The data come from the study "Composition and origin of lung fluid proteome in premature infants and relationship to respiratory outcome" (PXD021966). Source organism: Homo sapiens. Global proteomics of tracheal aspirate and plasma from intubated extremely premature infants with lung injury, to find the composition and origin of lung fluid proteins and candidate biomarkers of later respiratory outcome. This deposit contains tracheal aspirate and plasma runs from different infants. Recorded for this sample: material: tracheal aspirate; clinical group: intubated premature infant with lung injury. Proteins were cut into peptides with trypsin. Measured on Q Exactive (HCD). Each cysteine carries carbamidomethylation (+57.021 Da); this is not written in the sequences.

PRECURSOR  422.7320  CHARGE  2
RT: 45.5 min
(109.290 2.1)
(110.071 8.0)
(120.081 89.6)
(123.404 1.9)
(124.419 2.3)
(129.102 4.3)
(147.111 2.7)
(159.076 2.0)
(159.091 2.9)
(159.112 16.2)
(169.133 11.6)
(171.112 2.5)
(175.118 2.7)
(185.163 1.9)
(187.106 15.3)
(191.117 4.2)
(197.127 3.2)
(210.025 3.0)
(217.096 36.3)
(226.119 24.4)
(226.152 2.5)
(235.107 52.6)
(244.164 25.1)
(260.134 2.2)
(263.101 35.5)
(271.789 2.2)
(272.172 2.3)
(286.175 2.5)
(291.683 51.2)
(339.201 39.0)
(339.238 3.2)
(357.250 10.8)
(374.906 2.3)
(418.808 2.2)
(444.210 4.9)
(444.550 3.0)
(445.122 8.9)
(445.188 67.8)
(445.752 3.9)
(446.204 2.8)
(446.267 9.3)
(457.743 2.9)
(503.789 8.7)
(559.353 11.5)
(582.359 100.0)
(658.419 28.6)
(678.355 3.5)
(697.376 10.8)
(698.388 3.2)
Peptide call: FDPQIPK - 95%
Modified residues: none | Monoisotopic mass: 843.4491 Da | Precursor mass error: +0.5 ppm | Intensity explained: 61% | Cleavages seen: 5 of 6 | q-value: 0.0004 | Source protein: Beta-casein (CSN2, P05814) | Position in protein: 126-132 | Organism: Homo sapiens | Specificity: one end was not made by the enzyme | Order not fixed by the main ion series: P3-Q4
Peak assignments:
ion	m/z
y1	147.111
y2	244.164
y3	357.250
y5	582.359
y5^2	291.683
y6	697.376
b2	263.101
y1-18	129.102
y2-18	226.152
y3-18	339.238
a2	235.107
internal-PQ	226.119
internal-PQI	339.201
imm F	120.081